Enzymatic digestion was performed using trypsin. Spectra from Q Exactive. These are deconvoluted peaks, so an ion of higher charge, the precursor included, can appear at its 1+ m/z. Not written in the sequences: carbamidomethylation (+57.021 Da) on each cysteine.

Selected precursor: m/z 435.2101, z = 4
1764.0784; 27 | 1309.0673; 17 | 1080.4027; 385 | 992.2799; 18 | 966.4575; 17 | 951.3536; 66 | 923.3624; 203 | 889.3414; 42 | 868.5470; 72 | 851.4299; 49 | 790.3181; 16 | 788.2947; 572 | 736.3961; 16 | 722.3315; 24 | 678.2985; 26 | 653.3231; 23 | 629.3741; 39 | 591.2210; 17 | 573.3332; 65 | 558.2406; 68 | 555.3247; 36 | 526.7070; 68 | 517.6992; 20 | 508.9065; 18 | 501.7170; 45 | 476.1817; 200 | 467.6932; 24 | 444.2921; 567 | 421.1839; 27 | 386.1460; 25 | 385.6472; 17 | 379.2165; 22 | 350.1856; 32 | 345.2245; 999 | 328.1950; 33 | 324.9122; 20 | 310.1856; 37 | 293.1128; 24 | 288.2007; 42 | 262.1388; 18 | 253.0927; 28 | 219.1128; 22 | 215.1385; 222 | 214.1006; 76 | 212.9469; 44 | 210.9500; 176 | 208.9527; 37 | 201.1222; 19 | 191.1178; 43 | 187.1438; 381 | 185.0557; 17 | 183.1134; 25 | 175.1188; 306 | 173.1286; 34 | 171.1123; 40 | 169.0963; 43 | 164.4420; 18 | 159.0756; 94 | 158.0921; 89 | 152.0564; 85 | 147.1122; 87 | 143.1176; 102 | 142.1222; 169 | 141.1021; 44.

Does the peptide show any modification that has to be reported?
Yes, specifically deamidation on N8.

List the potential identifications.
ITPAHDHN(deam)DYEVGIR
ID confidence: 98%
Also possible: none in contention

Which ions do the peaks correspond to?
345.2245: y3
444.2921: y4
187.1438: a2
175.1188: y1
215.1385: b2
143.1176: internal GI-CO
158.0921: y1-NH3
558.2406: internal PAHDH
573.3332: y5
851.4299: y7
501.7170: b9^2
141.1021: internal PA-CO
169.0963: internal PA
288.2007: y2
171.1123: internal GI
555.3247: y5-H2O
328.1950: y3-NH3
253.0927: internal HD
421.1839: internal PAHD
678.2985: y11^2
293.1128: internal YE
966.4575: y8
736.3961: y6

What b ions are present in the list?
b2 and b9.

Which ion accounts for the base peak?
The ion y3 accounts for m/z 345.2245: the last 3 residues (GIR), charge 1+.

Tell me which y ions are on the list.
y1, y2, y3, y4, y5, y6, y7, y8 and y11.

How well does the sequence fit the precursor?
Against the calculated m/z of 435.2102, the error is -0.3 ppm.